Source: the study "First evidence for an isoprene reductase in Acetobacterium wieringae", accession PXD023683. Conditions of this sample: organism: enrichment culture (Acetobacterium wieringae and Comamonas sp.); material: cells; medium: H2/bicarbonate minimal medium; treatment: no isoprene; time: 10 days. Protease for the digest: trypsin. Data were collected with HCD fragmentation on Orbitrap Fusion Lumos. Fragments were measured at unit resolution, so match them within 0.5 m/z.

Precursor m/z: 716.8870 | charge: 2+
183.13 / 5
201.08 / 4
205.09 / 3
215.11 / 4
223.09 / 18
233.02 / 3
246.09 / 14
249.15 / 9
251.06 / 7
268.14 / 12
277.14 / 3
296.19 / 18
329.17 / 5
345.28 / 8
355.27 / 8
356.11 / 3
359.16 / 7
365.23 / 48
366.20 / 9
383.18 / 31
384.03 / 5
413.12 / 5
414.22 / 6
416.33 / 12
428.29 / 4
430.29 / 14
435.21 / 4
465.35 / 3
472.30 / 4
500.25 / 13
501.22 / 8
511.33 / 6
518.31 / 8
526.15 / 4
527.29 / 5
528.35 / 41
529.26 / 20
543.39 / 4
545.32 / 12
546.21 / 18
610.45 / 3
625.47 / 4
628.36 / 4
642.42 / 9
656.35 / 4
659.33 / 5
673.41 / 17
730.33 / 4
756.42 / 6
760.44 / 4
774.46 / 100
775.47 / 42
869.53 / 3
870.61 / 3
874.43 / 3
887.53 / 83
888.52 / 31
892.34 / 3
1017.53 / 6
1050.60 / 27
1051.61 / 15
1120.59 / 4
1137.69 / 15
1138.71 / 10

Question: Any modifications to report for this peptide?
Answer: Yes, record cyclisation to pyroglutamate on the N-terminus.

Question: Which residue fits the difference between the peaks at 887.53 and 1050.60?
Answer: The peaks are 163.07 apart, matching tyrosine (Y) with residue mass 163.06.

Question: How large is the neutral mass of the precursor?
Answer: It is 1431.759 Da, since (m/z − 1.00728) × 2 gives that value.

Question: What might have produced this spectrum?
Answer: [Gln->pyro-Glu]-QAISYITQEAVVK
Chance of being right: 99%
Next best: none

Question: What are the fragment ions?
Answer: {"774.46": "y7", "887.53": "y8", "365.23": "b4-H2O", "775.47": "y7 iso1", "528.35": "b5-H2O or y5-NH3", "383.18": "b4", "1050.60": "y9", "296.19": "b3", "546.21": "b5", "673.41": "y6", "1051.61": "y9 iso1", "1137.69": "y10", "246.09": "y2", "416.33": "y4", "545.32": "y5", "268.14": "a3", "1138.71": "y10 iso1", "642.42": "b6-NH3", "518.31": "a5", "355.27": "a4", "345.28": "y3", "1017.53": "b9", "756.42": "y7-H2O", "183.13": "b2", "384.03": "b4 iso1", "527.29": "y5-H2O", "659.33": "b6", "656.35": "y6-NH3", "760.44": "b7", "1120.59": "y10-NH3", "869.53": "y8-H2O"}

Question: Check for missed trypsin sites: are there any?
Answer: Zero missed sites.